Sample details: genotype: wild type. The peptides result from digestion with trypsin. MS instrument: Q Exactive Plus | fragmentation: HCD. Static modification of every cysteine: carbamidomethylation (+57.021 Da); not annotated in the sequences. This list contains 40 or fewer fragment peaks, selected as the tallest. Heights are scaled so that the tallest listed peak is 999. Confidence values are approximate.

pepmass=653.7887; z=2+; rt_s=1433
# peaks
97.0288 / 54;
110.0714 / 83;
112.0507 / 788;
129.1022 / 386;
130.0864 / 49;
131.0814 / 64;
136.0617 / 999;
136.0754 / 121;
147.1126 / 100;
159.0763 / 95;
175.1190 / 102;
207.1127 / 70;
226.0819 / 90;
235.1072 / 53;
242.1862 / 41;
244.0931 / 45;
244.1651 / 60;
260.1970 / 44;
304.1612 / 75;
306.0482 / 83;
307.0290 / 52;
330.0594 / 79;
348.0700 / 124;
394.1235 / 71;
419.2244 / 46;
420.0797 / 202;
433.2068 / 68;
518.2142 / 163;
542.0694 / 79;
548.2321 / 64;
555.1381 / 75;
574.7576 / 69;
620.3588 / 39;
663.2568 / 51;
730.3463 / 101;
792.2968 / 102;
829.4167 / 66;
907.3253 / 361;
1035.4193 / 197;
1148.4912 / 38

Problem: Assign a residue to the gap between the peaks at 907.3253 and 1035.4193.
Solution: The gap comes to 128.0940. The residue that fits is lysine (K), residue mass 128.0950.

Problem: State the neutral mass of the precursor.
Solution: From (m/z − 1.00728) × 2 we get 1305.563 Da.

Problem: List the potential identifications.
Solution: SAIKDEDDEER
Est. probability: 0.99

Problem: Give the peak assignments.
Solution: y1 175.1190, y2 304.1612, y3 433.2068, y4 548.2321, y5 663.2568, y6 792.2968, y7 907.3253, y8 1035.4193, y8++ 518.2142, y9++ 574.7576, b2 159.0763, a2 131.0814, a3 244.1651

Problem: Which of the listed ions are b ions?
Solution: b2.